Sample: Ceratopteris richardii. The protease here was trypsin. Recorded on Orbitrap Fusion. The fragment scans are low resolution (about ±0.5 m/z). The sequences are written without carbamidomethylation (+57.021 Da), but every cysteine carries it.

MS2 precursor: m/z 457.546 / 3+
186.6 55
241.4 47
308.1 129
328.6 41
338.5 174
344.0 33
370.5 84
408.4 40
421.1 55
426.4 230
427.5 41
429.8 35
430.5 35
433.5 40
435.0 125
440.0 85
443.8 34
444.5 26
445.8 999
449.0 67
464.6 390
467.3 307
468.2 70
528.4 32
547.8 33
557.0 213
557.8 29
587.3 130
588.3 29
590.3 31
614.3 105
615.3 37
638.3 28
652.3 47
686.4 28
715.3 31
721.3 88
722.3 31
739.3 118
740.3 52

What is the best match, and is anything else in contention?
EEGKPDTFEYR
Chance of being right: 99%

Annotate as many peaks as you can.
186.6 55 ?
241.4 47 ?
308.1 129 y4^2
328.6 41 ?
338.5 174 ?
344.0 33 ?
370.5 84 ?
408.4 40 ?
421.1 55 ?
426.4 230 ?
427.5 41 ?
429.8 35 ?
430.5 35 ?
433.5 40 ?
435.0 125 ?
440.0 85 ?
443.8 34 ?
444.5 26 ?
445.8 999 ?
449.0 67 ?
464.6 390 y7^2
467.3 307 y3
468.2 70 y3 iso1
528.4 32 y8^2
547.8 33 ?
557.0 213 y9^2
557.8 29 ?
587.3 130 ?
588.3 29 ?
590.3 31 ?
614.3 105 y4
615.3 37 y4 iso1
638.3 28 b6-H2O
652.3 47 ?
686.4 28 ?
715.3 31 y5
721.3 88 ?
722.3 31 ?
739.3 118 b7-H2O
740.3 52 b7-H2O iso1